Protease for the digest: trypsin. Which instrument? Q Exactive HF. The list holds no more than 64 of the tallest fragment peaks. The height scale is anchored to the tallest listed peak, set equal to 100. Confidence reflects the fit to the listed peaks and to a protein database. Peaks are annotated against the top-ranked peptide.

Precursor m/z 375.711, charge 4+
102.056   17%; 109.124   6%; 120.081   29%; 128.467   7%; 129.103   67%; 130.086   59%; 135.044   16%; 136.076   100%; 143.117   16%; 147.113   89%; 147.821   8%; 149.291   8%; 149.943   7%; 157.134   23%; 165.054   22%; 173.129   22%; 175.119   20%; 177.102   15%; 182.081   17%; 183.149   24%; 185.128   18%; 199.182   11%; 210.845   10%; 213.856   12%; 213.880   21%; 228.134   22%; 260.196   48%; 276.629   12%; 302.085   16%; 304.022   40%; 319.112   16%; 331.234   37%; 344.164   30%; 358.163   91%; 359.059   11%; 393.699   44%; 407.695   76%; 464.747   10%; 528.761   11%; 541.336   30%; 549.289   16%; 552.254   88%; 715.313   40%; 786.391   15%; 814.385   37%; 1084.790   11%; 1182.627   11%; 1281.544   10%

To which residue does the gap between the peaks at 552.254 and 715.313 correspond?
Delta = 163.059; match: tyrosine (Y) (residue mass 163.063).

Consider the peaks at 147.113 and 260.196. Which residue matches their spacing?
Difference 113.083, in line with leucine or isoleucine (L/I) (residue mass 113.084).

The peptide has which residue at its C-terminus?
Lysine, i.e. K.

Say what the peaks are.
ion	m/z
immonium Y	136.076
b5++	358.163
y1	147.113
b4	552.254
b6++	407.695
y1-H2O	129.103
y1-NH3	130.086
y2	260.196
b5	715.313
b6	814.385
y3	331.234
int IA-CO	157.134
int IA	185.128
a1	102.056
a6	786.391
b4++	276.629
b8++	528.761

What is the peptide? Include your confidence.
EREHYVIEIALK (confident, 99%)

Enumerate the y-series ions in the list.
y1, y2 and y3.

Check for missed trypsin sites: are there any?
The sequence shows 1: after R2.

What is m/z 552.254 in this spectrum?
The signal at m/z 552.254 is annotated b4: the first 4 residues (EREH), charge 1+.